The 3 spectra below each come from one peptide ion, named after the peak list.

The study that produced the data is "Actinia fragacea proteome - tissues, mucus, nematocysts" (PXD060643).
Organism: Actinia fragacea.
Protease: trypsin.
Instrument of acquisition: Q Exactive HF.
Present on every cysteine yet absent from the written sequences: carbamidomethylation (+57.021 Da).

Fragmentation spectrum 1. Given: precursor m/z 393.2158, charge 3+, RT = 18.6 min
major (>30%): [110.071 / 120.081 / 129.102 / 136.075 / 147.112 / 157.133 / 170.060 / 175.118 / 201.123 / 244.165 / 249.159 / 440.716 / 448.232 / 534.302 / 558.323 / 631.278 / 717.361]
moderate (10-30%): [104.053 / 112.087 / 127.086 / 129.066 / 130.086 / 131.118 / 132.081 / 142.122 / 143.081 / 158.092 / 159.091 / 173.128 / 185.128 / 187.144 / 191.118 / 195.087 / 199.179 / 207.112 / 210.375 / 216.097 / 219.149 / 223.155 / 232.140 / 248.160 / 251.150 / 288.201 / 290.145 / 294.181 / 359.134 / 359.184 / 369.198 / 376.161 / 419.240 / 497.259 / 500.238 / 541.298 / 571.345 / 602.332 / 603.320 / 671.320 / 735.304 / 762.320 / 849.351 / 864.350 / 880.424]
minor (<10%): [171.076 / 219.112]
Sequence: ALLYNGQKDR [0.85]
Modifications: none
Precursor neutral mass: 1176.626 Da
Fragment annotation: y1 at 175.118; y2 at 290.145; y5 at 603.320; y6 at 717.361; y6++ at 359.184; y7 at 880.424; y7++ at 440.716; y8++ at 497.259; b2 at 185.128; y1-NH3 at 158.092; a2 at 157.133; immonium R-NH3 at 112.087; immonium Y at 136.075

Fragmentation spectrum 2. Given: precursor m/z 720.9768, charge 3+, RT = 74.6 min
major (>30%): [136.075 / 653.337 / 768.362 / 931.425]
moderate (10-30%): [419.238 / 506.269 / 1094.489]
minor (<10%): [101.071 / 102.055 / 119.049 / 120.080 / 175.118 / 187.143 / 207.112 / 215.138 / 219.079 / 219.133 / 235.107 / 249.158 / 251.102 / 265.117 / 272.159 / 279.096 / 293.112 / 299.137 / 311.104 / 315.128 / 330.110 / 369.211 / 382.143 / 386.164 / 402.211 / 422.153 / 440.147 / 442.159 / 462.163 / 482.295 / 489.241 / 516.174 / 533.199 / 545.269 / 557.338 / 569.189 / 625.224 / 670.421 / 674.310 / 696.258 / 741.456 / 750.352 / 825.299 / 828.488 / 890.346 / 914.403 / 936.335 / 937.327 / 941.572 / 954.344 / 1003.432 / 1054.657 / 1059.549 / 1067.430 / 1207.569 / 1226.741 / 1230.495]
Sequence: ADQAM[+15.9949]YEELYYDFSPFR [0.99]
Modifications: oxidation on M5
Source protein: DELTA-actitoxin-Afr1c (A0A515MEN7)
Precursor neutral mass: 2159.909 Da
Fragment annotation: y1 at 175.118; y3 at 419.238; y4 at 506.269; y5 at 653.337; y6 at 768.362; y7 at 931.425; y8 at 1094.489; y9 at 1207.569; b3 at 315.128; b4 at 386.164; b5 at 533.199; b6 at 696.258; b7 at 825.299; b8 at 954.344; b9 at 1067.430; b10 at 1230.495; y3-NH3 at 402.211; y4-NH3 at 489.241; y6-H2O at 750.352; y7-NH3 at 914.403; b5-NH3 at 516.174; b8-CH4SO at 890.346; b8-H2O at 936.335; b8-NH3 at 937.327; b9-CH4SO at 1003.432; FS-CO internal at 207.112; AM[+15.9949] internal at 219.079; FS internal at 235.107; YD-CO internal at 251.102; YE-CO internal at 265.117; YD internal at 279.096; YE internal at 293.112; M[+15.9949]Y internal at 311.104; AM[+15.9949]Y internal at 382.143; YEE internal at 422.153; M[+15.9949]YE internal at 440.147; YYD internal at 442.159; DQAM[+15.9949] internal at 462.163; M[+15.9949]YEE internal at 569.189; immonium Q at 101.071; immonium E at 102.055; immonium F at 120.080; immonium Y at 136.075

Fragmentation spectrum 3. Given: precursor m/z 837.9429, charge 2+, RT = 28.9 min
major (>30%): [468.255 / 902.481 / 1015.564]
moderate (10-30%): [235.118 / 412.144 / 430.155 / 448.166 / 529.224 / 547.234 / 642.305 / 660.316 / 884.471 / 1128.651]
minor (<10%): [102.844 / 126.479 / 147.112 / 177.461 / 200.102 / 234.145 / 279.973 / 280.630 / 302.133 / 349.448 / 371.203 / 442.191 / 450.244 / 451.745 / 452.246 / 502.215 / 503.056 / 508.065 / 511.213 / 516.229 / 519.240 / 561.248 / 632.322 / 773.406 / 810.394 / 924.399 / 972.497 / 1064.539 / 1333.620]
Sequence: SGTSDVILPHTVPHSK [0.99]
Modifications: none
Source protein: DELTA-actitoxin-Afr1c (A0A515MEN7)
Precursor neutral mass: 1673.871 Da
Fragment annotation: y1 at 147.112; y2 at 234.145; y3 at 371.203; y4 at 468.255; y8 at 902.481; y8++ at 451.745; y9 at 1015.564; y10 at 1128.651; b5 at 448.166; b6 at 547.234; b7 at 660.316; b8 at 773.406; y4-H2O at 450.244; y8-H2O at 884.471; b5-H2O at 430.155; b6-H2O at 529.224; b7-H2O at 642.305; a6 at 519.240; a7 at 632.322; PH internal at 235.118; SDV internal at 302.133